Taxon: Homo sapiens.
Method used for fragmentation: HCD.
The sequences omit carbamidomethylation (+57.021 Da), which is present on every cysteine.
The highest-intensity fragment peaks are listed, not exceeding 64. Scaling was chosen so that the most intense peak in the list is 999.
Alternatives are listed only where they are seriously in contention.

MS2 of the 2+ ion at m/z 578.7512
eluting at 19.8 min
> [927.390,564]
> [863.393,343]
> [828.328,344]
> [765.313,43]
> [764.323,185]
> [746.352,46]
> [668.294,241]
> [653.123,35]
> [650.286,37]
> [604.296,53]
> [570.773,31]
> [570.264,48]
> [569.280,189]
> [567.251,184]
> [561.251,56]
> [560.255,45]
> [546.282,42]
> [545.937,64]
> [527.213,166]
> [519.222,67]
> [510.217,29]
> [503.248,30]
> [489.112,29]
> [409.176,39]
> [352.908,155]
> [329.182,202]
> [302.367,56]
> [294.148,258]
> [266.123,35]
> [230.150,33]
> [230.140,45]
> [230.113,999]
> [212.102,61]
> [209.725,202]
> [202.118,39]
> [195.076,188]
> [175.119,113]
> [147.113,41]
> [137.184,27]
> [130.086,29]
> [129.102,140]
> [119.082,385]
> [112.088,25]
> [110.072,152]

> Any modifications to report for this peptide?
Yes, specifically oxidation on M9.

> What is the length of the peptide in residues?
10 residues.

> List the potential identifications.
TQVCTGTDM[Oxidation]K
Probability: 0.99
Close rivals: none found

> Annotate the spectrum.
129.102: y1-H2O+
130.086: y1-NH3+
147.113: y1+
202.118: a2+
212.102: b2-H2O+
230.113: b2+
230.150: y2-CH4SO+
294.148: y2+
329.182: b3+
409.176: y3+
503.248: y5-CH4SO+
519.222: y9-H2O++
604.296: y6-CH4SO+
650.286: y6-H2O+
668.294: y6+
764.323: y7-CH4SO+
828.328: y7+
863.393: y8-CH4SO+
927.390: y8+

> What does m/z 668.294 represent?
Assignment for m/z 668.294: y6+, i.e. the last 6 residues (TGTDMK), charge 1+.

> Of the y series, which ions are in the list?
y1, y2, y3, y6, y7 and y8.